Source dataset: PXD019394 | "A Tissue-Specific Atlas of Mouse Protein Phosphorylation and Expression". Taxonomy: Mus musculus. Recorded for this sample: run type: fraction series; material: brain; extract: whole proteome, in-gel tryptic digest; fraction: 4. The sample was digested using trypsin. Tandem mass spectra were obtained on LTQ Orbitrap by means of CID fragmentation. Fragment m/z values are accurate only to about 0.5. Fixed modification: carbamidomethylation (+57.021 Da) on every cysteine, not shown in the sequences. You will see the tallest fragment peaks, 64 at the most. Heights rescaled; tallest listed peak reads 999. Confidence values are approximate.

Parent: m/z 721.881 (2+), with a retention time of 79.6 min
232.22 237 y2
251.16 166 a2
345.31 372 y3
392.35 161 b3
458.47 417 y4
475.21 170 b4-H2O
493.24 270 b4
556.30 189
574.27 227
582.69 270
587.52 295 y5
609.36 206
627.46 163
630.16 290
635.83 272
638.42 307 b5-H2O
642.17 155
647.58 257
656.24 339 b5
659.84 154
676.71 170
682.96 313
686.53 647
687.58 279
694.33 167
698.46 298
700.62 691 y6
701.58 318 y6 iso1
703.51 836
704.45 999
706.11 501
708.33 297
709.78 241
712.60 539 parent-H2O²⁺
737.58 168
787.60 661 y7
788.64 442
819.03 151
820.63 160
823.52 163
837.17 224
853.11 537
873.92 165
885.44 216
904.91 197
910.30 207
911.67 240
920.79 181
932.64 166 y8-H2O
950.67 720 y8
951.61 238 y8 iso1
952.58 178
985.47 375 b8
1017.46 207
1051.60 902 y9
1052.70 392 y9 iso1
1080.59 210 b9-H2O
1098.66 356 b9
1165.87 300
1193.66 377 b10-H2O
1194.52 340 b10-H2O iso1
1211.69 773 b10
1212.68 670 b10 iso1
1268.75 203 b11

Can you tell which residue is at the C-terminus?
R, that is, arginine.

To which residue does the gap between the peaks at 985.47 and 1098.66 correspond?
The distance between the peaks is 113.19, which fits the residue mass of leucine or isoleucine (L/I), 113.08.

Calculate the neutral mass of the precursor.
M = (m/z − 1.00728) × 2 = 1441.747 Da.

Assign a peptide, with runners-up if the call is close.
DYITYSLELLGR
ID confidence: firm